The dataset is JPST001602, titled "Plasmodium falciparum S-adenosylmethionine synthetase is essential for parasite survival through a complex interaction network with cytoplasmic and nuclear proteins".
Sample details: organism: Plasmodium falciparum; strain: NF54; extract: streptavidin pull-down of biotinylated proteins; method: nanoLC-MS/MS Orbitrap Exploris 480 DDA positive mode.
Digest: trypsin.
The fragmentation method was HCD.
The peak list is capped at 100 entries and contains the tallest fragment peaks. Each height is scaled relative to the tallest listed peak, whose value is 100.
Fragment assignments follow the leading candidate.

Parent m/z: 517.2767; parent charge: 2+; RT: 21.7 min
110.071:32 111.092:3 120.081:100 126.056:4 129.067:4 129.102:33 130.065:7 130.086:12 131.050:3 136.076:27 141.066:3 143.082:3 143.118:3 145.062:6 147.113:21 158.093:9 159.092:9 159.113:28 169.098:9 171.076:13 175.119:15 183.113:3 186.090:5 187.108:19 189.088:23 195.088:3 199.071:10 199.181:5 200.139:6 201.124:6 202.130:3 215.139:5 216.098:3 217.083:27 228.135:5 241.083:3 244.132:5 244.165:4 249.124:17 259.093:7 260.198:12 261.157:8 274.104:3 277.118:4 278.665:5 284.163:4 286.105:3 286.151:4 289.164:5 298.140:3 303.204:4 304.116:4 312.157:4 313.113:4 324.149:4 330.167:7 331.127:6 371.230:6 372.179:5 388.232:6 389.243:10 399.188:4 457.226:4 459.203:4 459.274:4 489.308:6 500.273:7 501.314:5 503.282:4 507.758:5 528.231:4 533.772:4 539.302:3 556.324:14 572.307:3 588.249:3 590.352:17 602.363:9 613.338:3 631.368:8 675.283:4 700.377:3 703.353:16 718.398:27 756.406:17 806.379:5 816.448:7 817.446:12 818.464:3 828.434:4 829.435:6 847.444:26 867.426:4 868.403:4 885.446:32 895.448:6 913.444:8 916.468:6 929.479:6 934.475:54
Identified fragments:
147.113	y1
260.198	y2
389.243	y3
631.368	y5
718.398	y6
847.444	y7
934.475	y8
187.108	b2
129.102	y1-H2O
130.086	y1-NH3
371.230	y3-H2O
500.273	y4-H2O
829.435	y7-H2O
916.468	y8-H2O
169.098	b2-H2O
298.140	b3-H2O
159.113	a2
286.105	int(SES-H2O)
304.116	int(SES)
312.157	int(ESI-H2O)
330.167	int(ESI)
372.179	int(IEE)
Suggested sequence: VSESIEELK
Estimated confidence: very high
Competing matches: -
Elemental formula: C44H76N10O18 | Error: +4.8 ppm | Bonds covered: 7 of 8 | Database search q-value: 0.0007 | Measured neutral mass: 1032.539 Da | Order not fixed by the main ion series: I5-E6